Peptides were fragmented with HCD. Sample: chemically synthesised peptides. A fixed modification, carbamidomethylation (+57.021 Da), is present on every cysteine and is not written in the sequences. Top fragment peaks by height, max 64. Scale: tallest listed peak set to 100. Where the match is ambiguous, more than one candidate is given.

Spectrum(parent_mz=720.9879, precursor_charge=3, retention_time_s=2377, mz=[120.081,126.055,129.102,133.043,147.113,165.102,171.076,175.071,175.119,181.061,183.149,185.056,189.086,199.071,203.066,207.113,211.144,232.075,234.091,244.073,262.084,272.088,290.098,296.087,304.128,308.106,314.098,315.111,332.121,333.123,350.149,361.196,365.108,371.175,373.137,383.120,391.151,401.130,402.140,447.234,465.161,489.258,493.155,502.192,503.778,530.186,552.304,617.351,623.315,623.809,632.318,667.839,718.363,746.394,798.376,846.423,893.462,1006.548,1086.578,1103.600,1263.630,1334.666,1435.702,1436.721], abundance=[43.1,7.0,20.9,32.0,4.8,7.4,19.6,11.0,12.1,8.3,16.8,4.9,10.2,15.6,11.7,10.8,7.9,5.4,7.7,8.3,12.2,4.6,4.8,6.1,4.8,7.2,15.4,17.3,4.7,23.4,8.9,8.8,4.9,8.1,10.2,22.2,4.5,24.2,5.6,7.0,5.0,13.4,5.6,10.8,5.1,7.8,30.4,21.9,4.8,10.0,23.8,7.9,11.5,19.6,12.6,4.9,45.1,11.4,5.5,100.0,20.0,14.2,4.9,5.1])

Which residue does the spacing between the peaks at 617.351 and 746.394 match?
The gap equals 129.043 and corresponds to glutamate (E), which has a residue mass of 129.043.

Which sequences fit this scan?
ESDSFCTACPIFEKQWR
Certainty: 0.99
Other contenders: n/a

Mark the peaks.
immonium F = 120.08, immonium C(cam) = 133.04, SD-CO internal = 175.07, y1 = 175.12, PI-CO internal = 183.15, SD-H2O internal = 185.06, a2 = 189.09, b2-H2O = 199.07, SD internal = 203.07, PI internal = 211.14, AC internal = 232.08, CT-CO internal = 234.09, CT-H2O internal = 244.07, CT internal = 262.08, SDS-H2O internal = 272.09, SDS internal = 290.10, FC internal = 308.11, b3-H2O = 314.10, CTA-H2O internal = 315.11, CTA internal = 333.12, y2 = 361.20, CPI internal = 371.18, b4-H2O = 401.13, y6++ = 447.23, y3 = 489.26, CTAC internal = 493.16, y7++ = 503.78, y8++ = 552.30, y4 = 617.35, y9-H2O++ = 623.32, y9-NH3++ = 623.81, y9++ = 632.32, y10++ = 667.84, y11++ = 718.36, y5 = 746.39, y12++ = 798.38, y6 = 893.46, y7 = 1006.55, y8-NH3 = 1086.58, y8 = 1103.60, y9 = 1263.63, y10 = 1334.67, y11 = 1435.70

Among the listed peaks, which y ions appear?
y1, y2, y3, y4, y5, y6, y7, y8, y9, y10, y11 and y12.

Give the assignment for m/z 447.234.
m/z 447.234 is identified as y6++, representing the last 6 residues (FEKQWR), charge 2+.